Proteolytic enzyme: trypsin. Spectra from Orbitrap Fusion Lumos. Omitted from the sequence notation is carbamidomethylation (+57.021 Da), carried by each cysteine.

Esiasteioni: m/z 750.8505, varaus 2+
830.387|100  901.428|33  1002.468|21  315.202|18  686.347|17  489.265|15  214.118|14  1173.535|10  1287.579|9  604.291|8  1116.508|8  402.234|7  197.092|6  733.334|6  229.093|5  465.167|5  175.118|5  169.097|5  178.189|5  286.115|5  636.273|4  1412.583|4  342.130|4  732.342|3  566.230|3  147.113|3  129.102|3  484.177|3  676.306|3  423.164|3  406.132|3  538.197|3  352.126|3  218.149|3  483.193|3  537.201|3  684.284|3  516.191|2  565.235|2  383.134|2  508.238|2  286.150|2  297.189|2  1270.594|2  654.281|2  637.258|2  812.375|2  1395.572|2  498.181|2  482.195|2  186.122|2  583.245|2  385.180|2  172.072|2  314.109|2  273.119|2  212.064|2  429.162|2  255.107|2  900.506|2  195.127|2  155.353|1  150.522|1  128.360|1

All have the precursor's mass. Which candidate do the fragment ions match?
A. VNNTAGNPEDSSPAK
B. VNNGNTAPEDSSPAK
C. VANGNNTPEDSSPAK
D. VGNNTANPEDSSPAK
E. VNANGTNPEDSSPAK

Candidate B. Matched b and y ion counts: 11 for A, 15 for B, 8 for C, 11 for D and 10 for E.

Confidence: very strong
Explained peaks:
129.102	y1-H2O
147.113	y1
169.097	int. AP
172.072	int. NG
186.122	a2
197.092	b2-NH3
214.118	b2
218.149	y2
229.093	int. NN
255.107	int. GNT-H2O
273.119	int. GNT
286.115	int. NNG
297.189	y3-H2O
315.202	y3
342.130	int. PED
385.180	b4
402.234	y4
429.162	int. PEDS
482.195	b5-NH3
489.265	y5
516.191	int. PEDSS
583.245	b6-NH3
604.291	y6
654.281	b7-NH3
733.334	y7
812.375	y8-H2O
830.387	y8
901.428	y9
1002.468	y10
1116.508	y11
1173.535	y12
1287.579	y13